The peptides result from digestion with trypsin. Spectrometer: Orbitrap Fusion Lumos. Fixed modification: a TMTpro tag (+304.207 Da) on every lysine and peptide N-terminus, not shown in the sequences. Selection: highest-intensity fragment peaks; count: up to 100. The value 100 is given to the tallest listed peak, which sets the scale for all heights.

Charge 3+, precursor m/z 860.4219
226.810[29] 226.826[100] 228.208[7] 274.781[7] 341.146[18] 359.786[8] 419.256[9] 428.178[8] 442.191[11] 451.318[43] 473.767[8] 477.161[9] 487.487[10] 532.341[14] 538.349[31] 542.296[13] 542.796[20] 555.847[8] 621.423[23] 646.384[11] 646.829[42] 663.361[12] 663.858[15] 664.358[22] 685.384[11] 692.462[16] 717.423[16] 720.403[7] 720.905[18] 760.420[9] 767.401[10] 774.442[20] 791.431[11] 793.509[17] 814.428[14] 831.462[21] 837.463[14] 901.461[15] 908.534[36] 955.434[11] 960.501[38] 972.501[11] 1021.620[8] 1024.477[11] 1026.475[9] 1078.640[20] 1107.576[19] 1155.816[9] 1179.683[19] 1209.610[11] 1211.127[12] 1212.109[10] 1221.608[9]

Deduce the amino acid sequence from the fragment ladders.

The precursor appears at m/z 860.4219 with charge 3+; its neutral mass is 2578.244 Da.

The y-ion series, read from the C-terminus, with a start of 19.018 (water plus a proton):
y1 451.318: +432.300 = K(+304.21)
y2 538.349: +87.031 = S
y3 685.384: +147.035 = M(+15.99)
y4 814.428: +129.044 = E
y5 901.461: +87.033 = S
y6 972.501: +71.040 = A
Interval from the last y ion to the full peptide (MH+): 1606.75 = unidentified residues

b ladder, starting at 1.007 for a proton, read from the N-terminus:
b1 419.256: +418.249 = N with the terminal +304.21
b2 532.341: +113.085 = L/I
b3 646.384: +114.043 = N
b4 717.423: +71.039 = A
b5 774.442: +57.019 = G
b6 831.462: +57.020 = G
b7 960.501: +129.039 = E
b8 1107.576: +147.075 = F
b9 1221.608: +114.032 = N

Between the cleavages of b 1221.608 and y 972.501, by the precursor mass: 386.15 = unidentified residues

Sequence with mass gaps: NLNAGGEFN{386.15}ASEM(+15.99)SK. Read L as L or I.

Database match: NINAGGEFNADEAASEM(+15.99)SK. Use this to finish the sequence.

ADEA weighs 386.144, for the gap of 386.15.
Total: 2578.247 Da calculated, 2578.244 Da from the precursor.

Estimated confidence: 99%
Fragment matches: 419.256: b1; 451.318: y1; 532.341: b2; 538.349: y2; 646.384: b3; 685.384: y3; 717.423: b4; 774.442: b5; 814.428: y4; 831.462: b6; 837.463: y5-CH4SO; 901.461: y5; 960.501: b7; 972.501: y6; 1107.576: b8; 1221.608: b9